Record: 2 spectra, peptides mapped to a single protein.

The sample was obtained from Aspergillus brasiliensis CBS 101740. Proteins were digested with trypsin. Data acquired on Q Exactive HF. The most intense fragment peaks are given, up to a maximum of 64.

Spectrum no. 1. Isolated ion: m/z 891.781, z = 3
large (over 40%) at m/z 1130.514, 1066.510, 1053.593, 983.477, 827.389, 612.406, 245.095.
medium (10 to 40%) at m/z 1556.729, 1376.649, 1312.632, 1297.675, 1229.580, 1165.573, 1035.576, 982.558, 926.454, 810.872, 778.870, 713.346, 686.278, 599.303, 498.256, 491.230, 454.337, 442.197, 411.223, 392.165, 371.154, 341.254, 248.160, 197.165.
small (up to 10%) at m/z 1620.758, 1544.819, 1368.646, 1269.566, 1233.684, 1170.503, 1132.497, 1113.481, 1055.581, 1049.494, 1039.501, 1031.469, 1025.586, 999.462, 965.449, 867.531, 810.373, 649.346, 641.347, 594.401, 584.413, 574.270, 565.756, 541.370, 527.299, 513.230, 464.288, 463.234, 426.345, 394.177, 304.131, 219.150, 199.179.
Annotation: internal PM(+15.99) 245.095, y2 248.160, internal VM(+15.99)G 304.131, b3 341.254, internal PSAD 371.154, internal PM(+15.99)F 392.165, internal M(+15.99)FV 394.177, y3 411.223, a4 426.345, b4 454.337, internal PM(+15.99)FV 491.230, y4 498.256, b11(2+) 527.299, b5 541.370, y10(2+) 565.756, a6 584.413, b6-H2O 594.401, y5 599.303, b6 612.406, b13(2+) 649.346, y6 713.346, y14-CH4SO(2+) 778.870, y14(2+) 810.872, y7 827.389, b9 867.531, y8 926.454, b10 982.558, y9 983.477, y19-CH4SO(2+) 999.462, y19(2+) 1031.469, b11-H2O 1035.576, b11 1053.593, y10-CH4SO 1066.510, y10-NH3 1113.481, y10 1130.514, y11 1229.580, b13-CH4SO 1233.684, b13 1297.675, y12 1376.649, y14-CH4SO 1556.729
Possible sequences:
1) KVIISAPSADAPM(+15.99)FVM(+15.99)GVNNTSYTK 99%

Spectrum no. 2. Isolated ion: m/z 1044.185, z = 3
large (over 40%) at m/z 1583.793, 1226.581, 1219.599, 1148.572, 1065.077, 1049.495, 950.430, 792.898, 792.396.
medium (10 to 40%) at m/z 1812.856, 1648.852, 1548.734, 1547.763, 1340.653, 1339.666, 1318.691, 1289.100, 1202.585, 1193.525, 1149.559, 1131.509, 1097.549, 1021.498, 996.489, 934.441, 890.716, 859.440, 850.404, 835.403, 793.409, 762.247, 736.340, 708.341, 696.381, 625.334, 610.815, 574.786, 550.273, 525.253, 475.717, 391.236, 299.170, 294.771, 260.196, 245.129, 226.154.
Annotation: internal PF 245.129, y2 260.196, b3 299.170, y3 391.236, b9(2+) 475.717, b10(2+) 525.253, b5 550.273, b11(2+) 574.786, y5 625.334, y6 696.381, b14-NH3(2+) 708.341, b7 736.340, y13(2+) 792.396, y13(2+)+i 792.898, b8 835.403, y7 859.440, b9 950.430, y8 996.489, a10 1021.498, b10 1049.495, y9 1097.549, b11 1148.572, b12-NH3 1202.585, b12 1219.599, y10 1226.581, b24(2+) 1289.100, y11 1339.666, y13 1583.793, y15 1812.856
Possible sequences:
1) NAINHGEVDVVAVNDPFIETHYAAYMLK 99%

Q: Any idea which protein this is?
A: Glyceraldehyde-3-phosphate dehydrogenase (ASPBRDRAFT_196232, A0A1L9UKG1).

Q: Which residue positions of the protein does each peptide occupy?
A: NAINHGEVDVVAVNDPFIETHYAAYMLK (20-47), KVIISAPSADAPMFVMGVNNTSYTK (117-141).

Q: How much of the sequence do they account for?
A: Coverage: 53 of 336 residues, 16%.